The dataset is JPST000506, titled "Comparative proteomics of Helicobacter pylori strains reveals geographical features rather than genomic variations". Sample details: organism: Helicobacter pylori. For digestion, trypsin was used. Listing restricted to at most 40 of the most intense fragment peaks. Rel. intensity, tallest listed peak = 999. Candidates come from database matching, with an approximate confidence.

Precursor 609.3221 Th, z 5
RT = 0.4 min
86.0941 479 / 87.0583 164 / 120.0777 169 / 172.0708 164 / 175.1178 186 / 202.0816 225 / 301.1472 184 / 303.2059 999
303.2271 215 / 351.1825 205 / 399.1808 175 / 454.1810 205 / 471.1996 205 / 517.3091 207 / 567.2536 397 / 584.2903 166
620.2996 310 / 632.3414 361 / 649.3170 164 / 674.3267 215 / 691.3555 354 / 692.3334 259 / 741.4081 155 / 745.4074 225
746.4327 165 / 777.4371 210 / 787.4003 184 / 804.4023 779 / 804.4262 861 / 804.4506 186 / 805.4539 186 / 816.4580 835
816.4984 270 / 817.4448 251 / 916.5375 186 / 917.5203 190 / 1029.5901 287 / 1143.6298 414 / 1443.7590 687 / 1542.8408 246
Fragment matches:
86.0941: imm. L/I
172.0708: GN internal
175.1178: y1
202.0816: SN internal
517.3091: y4
620.2996: b5
632.3414: y5
674.3267: b6-NH3
745.4074: y6
787.4003: b7-NH3
804.4262: b7
816.4580: y7
917.5203: b8
1143.6298: y10
1443.7590: y13
1542.8408: y14
Proposed peptide: KTQFDALIGNANNLVSNVNNVALDVDKR
Confidence in the match: probable
Close rivals: -
Mods: none | Mass error: -5.0 ppm | Bond coverage: 11 of 27 | Precursor neutral mass: 3041.574 Da